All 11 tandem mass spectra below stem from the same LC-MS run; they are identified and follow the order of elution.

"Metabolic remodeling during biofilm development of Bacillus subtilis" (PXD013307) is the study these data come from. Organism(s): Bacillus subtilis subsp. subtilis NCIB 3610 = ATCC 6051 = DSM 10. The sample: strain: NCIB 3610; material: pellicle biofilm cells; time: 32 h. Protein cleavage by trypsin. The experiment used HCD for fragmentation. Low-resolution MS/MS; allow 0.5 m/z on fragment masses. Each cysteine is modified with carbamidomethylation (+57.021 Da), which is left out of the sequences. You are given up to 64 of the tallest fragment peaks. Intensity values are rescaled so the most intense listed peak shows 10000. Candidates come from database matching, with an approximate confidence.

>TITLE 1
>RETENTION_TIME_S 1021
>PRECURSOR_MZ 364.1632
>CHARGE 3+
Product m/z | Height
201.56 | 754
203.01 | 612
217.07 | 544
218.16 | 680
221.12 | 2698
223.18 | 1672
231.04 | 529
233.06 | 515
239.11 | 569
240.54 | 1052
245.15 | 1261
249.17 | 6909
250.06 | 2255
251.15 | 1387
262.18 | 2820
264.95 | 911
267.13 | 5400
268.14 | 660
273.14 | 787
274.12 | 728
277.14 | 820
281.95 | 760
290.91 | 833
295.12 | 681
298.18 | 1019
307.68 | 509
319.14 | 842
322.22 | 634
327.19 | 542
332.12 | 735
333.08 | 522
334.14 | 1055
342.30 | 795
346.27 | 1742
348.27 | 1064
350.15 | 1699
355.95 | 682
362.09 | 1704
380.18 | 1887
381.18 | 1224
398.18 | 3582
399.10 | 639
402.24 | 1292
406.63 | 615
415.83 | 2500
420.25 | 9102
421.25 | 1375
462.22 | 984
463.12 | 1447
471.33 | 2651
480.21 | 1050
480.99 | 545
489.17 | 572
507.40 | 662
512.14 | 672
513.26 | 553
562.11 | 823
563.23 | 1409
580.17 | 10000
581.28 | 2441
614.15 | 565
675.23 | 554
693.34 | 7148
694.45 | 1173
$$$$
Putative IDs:
#1 MEHICGTSR (confidence 0.99)
Calculated monoisotopic mass: 1089.4695 Da
Precursor error: -1.6 ppm
Cleavages seen: 6 of 8
Protein match: Putative HMP/thiamine-binding protein YkoF (ykoF, O34911)
Precursor neutral mass: 1089.468 Da
Assignments: 245.15 y2-NH3+, 262.18 y2+, 290.91 y5++, 380.18 b3-H2O+, 398.18 b3+, 399.10 b3+ 13C, 415.83 y7++, 420.25 y4+, 421.25 y4+ 13C, 480.21 y8++, 563.23 y5-NH3+, 580.17 y5+, 581.28 y5+ 13C, 693.34 y6+, 694.45 y6+ 13C

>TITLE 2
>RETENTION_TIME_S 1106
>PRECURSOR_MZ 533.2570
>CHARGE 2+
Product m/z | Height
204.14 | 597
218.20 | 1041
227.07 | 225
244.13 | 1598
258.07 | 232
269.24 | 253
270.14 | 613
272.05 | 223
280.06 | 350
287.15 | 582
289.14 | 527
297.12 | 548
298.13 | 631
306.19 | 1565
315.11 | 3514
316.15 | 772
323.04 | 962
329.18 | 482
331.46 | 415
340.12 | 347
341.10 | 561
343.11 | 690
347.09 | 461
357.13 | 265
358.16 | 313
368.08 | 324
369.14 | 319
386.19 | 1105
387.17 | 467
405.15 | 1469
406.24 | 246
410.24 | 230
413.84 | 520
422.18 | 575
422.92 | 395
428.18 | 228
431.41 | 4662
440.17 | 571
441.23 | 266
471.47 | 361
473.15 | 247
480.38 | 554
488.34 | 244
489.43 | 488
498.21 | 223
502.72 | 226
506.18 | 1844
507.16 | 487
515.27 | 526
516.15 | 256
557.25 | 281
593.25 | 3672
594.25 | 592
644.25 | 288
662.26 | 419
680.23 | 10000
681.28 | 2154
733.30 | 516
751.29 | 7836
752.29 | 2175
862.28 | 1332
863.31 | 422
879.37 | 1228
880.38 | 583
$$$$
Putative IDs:
#1 ADQASSTVMR (confidence 0.90)
Calculated monoisotopic mass: 1064.4921 Da
Precursor error: +6.9 ppm
Cleavages seen: 7 of 9
Protein match: Spore germination protein GerM (gerM, P39072)
Precursor neutral mass: 1064.499 Da
Assignments: 287.15 a3+, 298.13 b3-NH3+, 306.19 y2+, 315.11 b3+, 358.16 a4+, 368.08 b4-H2O+, 386.19 b4+, 405.15 y3+, 406.24 y3+ 13C, 431.41 y8-H2O++, 473.15 b5+, 506.18 y4+, 507.16 y4+ 13C, 593.25 y5+, 594.25 y5+ 13C, 644.25 b7-NH3+, 662.26 y6-H2O+, 680.23 y6+, 681.28 y6+ 13C, 733.30 y7-H2O+, 751.29 y7+, 752.29 y7+ 13C, 862.28 y8-NH3+, 879.37 y8+, 880.38 y8+ 13C

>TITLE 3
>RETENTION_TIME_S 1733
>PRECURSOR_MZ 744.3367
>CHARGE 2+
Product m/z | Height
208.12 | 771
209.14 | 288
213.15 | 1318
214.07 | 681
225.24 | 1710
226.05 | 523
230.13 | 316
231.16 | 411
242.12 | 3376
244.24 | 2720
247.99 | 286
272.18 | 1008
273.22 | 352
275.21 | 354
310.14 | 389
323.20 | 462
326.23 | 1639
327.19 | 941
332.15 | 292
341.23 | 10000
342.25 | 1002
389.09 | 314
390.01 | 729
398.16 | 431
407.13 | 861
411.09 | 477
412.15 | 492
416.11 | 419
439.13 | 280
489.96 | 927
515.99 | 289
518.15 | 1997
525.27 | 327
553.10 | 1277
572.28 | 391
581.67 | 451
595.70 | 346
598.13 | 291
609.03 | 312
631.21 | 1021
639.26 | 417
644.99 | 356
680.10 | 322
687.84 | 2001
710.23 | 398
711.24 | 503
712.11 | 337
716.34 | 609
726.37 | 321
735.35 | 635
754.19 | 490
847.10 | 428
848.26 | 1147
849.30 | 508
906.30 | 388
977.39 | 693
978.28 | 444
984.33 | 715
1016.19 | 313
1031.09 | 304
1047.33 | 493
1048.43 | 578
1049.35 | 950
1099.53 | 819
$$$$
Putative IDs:
#1 LQFDDDSNPDPPK (confidence 0.99)
Calculated monoisotopic mass: 1486.6576 Da
Precursor error: +0.8 ppm
Cleavages seen: 7 of 12
Protein match: Trifunctional nucleotide phosphoesterase protein YfkN (yfkN, O34313)
Precursor neutral mass: 1486.659 Da
Assignments: 225.24 b2-NH3+, 242.12 b2+, 244.24 y2+, 323.20 y3-H2O+, 341.23 y3+, 389.09 b3+, 439.13 y4-NH3+, 553.10 y5+, 687.84 y12++, 716.34 b6-H2O+, 984.33 y9+, 1099.53 y10+

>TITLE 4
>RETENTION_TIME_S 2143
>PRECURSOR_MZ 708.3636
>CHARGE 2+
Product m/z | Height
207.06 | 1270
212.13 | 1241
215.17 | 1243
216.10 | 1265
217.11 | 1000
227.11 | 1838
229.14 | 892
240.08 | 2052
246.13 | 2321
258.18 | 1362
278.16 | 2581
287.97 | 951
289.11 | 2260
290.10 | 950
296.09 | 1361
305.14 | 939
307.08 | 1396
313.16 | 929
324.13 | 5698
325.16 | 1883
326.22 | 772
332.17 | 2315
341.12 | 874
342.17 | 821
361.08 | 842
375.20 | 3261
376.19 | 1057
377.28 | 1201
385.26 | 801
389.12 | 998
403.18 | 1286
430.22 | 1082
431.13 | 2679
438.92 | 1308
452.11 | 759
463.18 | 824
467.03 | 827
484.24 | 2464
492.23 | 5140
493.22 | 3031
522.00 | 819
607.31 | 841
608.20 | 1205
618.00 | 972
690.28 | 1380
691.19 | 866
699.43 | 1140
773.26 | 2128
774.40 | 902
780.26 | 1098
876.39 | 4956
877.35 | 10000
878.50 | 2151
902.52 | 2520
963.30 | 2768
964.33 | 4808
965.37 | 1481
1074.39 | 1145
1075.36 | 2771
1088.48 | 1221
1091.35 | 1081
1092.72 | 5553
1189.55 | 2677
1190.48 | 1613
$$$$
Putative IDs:
#1 LLTGEECEPVLR (confidence 0.90)
Calculated monoisotopic mass: 1414.7126 Da
Precursor error: +0.0 ppm
Cleavages seen: 7 of 11
Protein match: Sulfur carrier protein ThiS adenylyltransferase (thiF, O31619)
Precursor neutral mass: 1414.713 Da
Assignments: 227.11 b2+, 287.97 y2+, 385.26 b4+, 452.11 y7++, 484.24 y4+, 699.43 parent-H2O++, 773.26 y6+, 774.40 y6+ 13C, 902.52 y7+, 1088.48 y9+, 1189.55 y10+, 1190.48 y10+ 13C

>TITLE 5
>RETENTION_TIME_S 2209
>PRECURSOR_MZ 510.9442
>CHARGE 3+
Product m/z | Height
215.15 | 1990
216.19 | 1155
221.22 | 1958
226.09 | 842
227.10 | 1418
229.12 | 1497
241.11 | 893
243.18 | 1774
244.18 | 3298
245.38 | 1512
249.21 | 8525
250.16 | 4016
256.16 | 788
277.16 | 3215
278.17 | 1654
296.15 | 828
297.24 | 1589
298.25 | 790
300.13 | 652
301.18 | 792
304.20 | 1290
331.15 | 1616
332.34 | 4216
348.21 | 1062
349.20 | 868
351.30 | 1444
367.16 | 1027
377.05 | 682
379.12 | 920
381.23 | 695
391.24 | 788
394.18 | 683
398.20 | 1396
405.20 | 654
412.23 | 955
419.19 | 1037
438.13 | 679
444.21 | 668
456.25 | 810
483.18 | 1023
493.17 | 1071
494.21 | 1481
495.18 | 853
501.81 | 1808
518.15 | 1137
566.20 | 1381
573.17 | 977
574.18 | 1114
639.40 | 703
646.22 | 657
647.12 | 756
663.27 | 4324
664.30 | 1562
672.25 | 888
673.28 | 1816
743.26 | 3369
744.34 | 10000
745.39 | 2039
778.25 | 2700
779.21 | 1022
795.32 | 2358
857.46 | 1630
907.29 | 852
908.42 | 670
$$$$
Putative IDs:
#1 IALGTPESVPAGAYGK (confidence 0.90)
Calculated monoisotopic mass: 1529.8090 Da
Precursor error: +1.2 ppm
Cleavages seen: 5 of 15
Protein match: Putative ABC transporter substrate-binding lipoprotein YvgL (yvgL, O32208)
Precursor neutral mass: 1529.811 Da
Assignments: 277.16 b6++, 332.34 y7++, 367.16 y3+, 456.25 b5+, 483.18 b10++, 566.20 y6+, 663.27 y7+

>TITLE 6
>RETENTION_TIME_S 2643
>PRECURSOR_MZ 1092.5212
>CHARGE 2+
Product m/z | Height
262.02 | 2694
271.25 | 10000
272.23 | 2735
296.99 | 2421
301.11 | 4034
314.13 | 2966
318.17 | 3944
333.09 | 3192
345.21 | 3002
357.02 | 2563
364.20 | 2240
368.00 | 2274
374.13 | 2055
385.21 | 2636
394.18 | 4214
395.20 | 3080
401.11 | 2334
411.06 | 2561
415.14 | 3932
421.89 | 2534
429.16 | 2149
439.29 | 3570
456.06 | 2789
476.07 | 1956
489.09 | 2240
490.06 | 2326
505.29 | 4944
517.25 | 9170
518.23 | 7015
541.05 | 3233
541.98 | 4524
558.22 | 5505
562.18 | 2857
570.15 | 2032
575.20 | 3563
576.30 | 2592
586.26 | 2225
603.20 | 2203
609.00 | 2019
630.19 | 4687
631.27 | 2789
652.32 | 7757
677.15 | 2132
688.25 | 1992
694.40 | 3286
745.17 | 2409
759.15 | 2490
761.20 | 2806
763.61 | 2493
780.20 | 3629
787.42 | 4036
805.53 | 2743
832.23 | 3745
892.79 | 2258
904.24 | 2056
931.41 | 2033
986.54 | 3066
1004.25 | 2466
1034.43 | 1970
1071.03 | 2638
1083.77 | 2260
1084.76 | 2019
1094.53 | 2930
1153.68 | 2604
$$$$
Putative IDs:
#1 TPTDFDQVQMQIQFKDDK (confidence 0.99)
Calculated monoisotopic mass: 2183.0205 Da
Precursor error: +3.4 ppm
Cleavages seen: 9 of 17
Protein match: Biofilm matrix protein TasA (tasA, A0A0D1KZS5)
Precursor neutral mass: 2183.028 Da
Assignments: 262.02 y2+, 415.14 b4+, 505.29 y4+, 562.18 b5+, 652.32 y5+, 677.15 b6+, 780.20 y6+, 787.42 b7-H2O+, 805.53 b7+, 904.24 b8+, 1083.77 parent-H2O++

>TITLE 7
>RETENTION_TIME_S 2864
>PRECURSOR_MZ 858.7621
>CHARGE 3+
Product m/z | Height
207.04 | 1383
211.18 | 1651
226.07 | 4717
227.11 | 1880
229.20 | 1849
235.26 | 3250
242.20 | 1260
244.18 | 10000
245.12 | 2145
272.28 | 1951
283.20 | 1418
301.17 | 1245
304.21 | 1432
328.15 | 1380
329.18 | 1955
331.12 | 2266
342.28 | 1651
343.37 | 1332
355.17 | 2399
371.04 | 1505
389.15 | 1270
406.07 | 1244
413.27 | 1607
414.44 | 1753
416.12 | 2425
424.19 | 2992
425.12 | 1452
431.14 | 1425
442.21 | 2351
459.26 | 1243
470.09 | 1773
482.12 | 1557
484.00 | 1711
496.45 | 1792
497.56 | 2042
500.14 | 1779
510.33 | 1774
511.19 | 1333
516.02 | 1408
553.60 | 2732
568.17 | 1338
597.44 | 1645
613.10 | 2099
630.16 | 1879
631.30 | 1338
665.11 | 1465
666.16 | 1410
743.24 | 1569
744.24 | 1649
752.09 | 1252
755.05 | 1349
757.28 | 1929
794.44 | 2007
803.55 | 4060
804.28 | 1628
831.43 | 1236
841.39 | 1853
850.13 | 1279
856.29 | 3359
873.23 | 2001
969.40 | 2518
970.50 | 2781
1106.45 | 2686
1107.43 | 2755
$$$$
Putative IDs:
#1 DKGDVDLLIPSSVEPHDWEPTPK (confidence 0.99)
Calculated monoisotopic mass: 2573.2649 Da
Precursor error: -0.2 ppm
Cleavages seen: 11 of 22
Protein match: High-affinity zinc uptake system protein ZnuA (znuA, O34966)
Precursor neutral mass: 2573.264 Da
Assignments: 226.07 y2-H2O+ or b2-H2O+, 244.18 y2+, 301.17 b3+, 328.15 y3-NH3+, 416.12 b4+, 424.19 y4-H2O+, 442.21 y4+, 630.16 b6+, 743.24 b7+, 755.05 y13++, 757.28 y6+, 803.55 y14++, 856.29 b8+, 969.40 b9+, 1106.45 y9+

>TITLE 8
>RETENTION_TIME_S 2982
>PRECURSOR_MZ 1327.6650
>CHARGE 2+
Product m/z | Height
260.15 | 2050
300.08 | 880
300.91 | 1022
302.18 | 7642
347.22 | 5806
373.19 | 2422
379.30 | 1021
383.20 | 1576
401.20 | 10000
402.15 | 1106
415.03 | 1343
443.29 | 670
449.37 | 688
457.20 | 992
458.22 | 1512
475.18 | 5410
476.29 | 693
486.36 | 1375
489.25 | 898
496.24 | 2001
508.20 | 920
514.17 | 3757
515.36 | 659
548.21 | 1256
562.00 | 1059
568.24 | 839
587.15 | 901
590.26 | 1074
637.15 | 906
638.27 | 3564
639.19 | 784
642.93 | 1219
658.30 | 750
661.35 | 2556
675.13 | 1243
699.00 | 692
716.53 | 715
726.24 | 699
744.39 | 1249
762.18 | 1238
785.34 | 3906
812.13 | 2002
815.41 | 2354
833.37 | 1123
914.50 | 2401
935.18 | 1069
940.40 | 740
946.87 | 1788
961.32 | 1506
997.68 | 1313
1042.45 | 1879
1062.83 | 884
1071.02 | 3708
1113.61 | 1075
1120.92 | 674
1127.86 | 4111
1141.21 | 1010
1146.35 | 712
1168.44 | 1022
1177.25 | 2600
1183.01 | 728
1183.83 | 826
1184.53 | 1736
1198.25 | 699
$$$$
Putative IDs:
#1 TAEVIFTAQNHLESAQEFYQSIK (confidence 0.99)
Calculated monoisotopic mass: 2653.3024 Da
Precursor error: +4.9 ppm
Cleavages seen: 15 of 22
Protein match: N-acetyl-S-(2-succino)cysteine monooxygenase (scmK, P54950)
Precursor neutral mass: 2653.315 Da
Assignments: 260.15 y2+, 302.18 b3+, 347.22 y3+, 373.19 a4+, 383.20 b4-H2O+, 401.20 b4+, 402.15 b4+ 13C, 457.20 y4-H2O+, 458.22 y4-NH3+, 475.18 y4+, 476.29 y4+ 13C, 496.24 b5-H2O+, 514.17 b5+, 515.36 b5+ 13C, 638.27 y5+, 639.19 y5+ 13C, 661.35 b6+, 744.39 b7-H2O+, 785.34 y6+, 815.41 b8-H2O+, 833.37 b8+, 914.50 y7+, 946.87 y16++, 961.32 b9+, 997.68 y17++, 1042.45 y8+, 1071.02 y18++, 1113.61 y9+, 1127.86 y19++, 1177.25 y20++, 1184.53 a11+, 1198.25 b21++

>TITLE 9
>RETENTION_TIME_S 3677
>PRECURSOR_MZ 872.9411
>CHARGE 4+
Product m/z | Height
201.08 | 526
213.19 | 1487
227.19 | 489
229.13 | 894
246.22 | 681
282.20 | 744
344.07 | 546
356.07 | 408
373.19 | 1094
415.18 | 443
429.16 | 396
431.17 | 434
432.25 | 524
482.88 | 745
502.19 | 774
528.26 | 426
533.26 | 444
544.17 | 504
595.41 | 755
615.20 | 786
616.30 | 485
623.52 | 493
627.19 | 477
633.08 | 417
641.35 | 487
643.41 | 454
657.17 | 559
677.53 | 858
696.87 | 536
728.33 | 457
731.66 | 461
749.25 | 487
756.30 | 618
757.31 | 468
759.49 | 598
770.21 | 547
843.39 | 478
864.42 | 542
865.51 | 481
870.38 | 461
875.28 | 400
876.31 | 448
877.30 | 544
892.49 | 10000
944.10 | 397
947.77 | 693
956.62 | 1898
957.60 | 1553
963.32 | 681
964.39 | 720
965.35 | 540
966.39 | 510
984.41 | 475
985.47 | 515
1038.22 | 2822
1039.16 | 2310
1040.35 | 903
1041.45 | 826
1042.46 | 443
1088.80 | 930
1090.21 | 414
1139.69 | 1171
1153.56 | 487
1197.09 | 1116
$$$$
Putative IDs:
#1 VLLDDAELDLDTTYEPFERPLGEELLEPTR (confidence 0.99)
Calculated monoisotopic mass: 3487.7246 Da
Precursor error: +3.1 ppm
Cleavages seen: 12 of 29
Protein match: Phosphoribosylformylglycinamidine cyclo-ligase (purM, P12043)
Precursor neutral mass: 3487.735 Da
Assignments: 213.19 b2+, 373.19 y3+, 429.16 y7++, 502.19 y4+, 528.26 a5+, 615.20 y5+, 728.33 y6+, 756.30 b7+, 843.39 y14++, 956.62 y16++, 984.41 b9+, 1038.22 y17++, 1088.80 y18++

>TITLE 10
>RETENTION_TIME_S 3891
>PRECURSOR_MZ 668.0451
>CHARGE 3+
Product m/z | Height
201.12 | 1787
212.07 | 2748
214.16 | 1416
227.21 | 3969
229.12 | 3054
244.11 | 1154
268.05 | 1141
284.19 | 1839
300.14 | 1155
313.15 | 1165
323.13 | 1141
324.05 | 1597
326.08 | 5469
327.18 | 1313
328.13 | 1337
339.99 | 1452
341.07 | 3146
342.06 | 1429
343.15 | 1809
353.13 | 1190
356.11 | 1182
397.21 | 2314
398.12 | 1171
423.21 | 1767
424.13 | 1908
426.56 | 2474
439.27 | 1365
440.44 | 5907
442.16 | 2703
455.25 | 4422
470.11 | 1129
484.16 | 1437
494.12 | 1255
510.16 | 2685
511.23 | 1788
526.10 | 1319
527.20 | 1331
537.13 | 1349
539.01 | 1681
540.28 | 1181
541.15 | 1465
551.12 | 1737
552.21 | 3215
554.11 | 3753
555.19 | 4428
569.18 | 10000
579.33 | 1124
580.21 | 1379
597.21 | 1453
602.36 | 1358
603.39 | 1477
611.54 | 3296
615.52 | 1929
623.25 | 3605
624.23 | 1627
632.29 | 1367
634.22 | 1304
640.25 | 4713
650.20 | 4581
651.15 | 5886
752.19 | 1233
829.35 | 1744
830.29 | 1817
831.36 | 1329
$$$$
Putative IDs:
#1 SAPALDIIPMLQQLGAHVK (confidence 0.90)
Calculated monoisotopic mass: 2001.1081 Da
Precursor error: +2.7 ppm
Cleavages seen: 2 of 18
Protein match: UDP-glucose 6-dehydrogenase TuaD (tuaD, O32271)
Precursor neutral mass: 2001.113 Da
Assignments: 555.19 b6+, 611.54 y11++

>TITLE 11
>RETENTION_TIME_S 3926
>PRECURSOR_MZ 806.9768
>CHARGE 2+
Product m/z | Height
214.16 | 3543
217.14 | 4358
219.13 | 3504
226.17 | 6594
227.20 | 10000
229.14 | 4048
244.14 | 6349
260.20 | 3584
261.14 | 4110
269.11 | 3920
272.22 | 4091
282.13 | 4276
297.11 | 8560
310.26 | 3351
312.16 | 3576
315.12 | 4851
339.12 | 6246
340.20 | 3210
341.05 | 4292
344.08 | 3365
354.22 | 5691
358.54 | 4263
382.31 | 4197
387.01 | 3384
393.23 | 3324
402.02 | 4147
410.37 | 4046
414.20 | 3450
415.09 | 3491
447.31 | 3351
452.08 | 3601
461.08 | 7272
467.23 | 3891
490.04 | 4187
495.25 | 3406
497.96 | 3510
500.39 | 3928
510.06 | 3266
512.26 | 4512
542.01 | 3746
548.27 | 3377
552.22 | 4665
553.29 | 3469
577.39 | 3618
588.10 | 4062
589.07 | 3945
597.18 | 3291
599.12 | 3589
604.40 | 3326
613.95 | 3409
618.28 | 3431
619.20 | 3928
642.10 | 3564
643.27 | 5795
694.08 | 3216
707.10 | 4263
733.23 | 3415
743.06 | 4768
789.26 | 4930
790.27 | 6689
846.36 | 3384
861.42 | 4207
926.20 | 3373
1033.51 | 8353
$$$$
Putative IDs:
#1 GAPAIGITAAFGLALAAK (confidence 0.99)
Calculated monoisotopic mass: 1611.9348 Da
Precursor error: +2.6 ppm
Cleavages seen: 9 of 17
Protein match: Methylthioribose-1-phosphate isomerase (mtnA, O31662)
Precursor neutral mass: 1611.939 Da
Assignments: 226.17 b3+, 297.11 b4+, 402.02 y4+, 467.23 b6+, 643.27 y7+, 743.06 y16++, 790.27 y8+, 861.42 y9+, 1033.51 y11+